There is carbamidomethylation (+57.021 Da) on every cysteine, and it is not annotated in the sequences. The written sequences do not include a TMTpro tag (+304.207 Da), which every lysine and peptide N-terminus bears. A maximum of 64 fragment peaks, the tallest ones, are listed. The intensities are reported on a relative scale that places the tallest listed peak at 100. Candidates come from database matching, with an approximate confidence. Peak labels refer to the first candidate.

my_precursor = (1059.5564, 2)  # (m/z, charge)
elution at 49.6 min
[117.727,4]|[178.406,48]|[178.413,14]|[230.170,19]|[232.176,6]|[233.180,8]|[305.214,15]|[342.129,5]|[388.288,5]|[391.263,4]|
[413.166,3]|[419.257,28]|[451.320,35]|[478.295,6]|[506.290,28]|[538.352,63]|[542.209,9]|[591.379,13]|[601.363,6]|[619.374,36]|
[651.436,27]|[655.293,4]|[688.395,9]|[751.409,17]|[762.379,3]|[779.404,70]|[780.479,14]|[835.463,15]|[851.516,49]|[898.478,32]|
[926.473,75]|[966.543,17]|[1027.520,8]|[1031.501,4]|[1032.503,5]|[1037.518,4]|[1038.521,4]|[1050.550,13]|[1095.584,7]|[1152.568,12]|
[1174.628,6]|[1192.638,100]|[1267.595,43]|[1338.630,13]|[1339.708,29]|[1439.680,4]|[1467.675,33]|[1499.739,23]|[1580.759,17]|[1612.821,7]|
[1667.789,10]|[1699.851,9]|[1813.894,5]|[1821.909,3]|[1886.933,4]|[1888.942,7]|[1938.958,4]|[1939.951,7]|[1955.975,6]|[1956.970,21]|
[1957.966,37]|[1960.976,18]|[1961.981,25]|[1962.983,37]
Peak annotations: 451.320 y1 +K, 538.352 y2 +S, 651.436 y3 +I, 780.479 y4 +E, 851.516 y5 +A, 966.543 y6 +D, 1095.584 y7 +E, 1192.638 y8 +P, 1339.708 y9 +F, 1499.739 y10 +C, 1612.821 y11 +L, 1699.851 y12 +S, 419.257 b1 +N, 506.290 b2 +S, 619.374 b3 +L, 779.404 b4 +C, 926.473 b5 +F, 1152.568 b7 +PE, 1267.595 b8 +D, 1338.630 b9 +A, 1467.675 b10 +E, 1580.759 b11 +I, 1667.789 b12 +S, 1174.628 y8-H2O, 601.363 b3-H2O, 762.379 b4-NH3, 391.263 a1, 478.295 a2, 591.379 a3, 751.409 a4, 898.478 a5, 1439.680 a10, 1050.550 precursor-H2O(2+), 342.129 int PED, 413.166 int PEDA, 542.209 int PEDAE, 655.293 int PEDAEI, 305.214 intact tag
Call: NSLCFPEDAEISK
Match probability: 99%
Chemical formula: C80[13C]14H150N18[15N]4O30S; Monoisotopic mass: 2117.0960 Da; Precursor error: +1.1 ppm; Share of listed intensity explained: 73%; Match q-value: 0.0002; From protein: Rho-associated protein kinase 2 (ROCK2, O75116); Position in protein: 311-323; Protein's organism: Homo sapiens; Neutral mass: 2117.098 Da; Order taken from the database: none

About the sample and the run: Source organism: Homo sapiens. Recorded for this sample: strain: HCT116; material: cell lysate; extract: soluble fraction after 48-58 °C heat gradient; multiplexed treatments: water control, O-acetyl-ADP-ribose, ADP-ribose, nicotinamide, NAD, AMP (1 mM each). For digestion, trypsin was used. For these measurements the instrument was Orbitrap Fusion Lumos and fragmentation was done by HCD.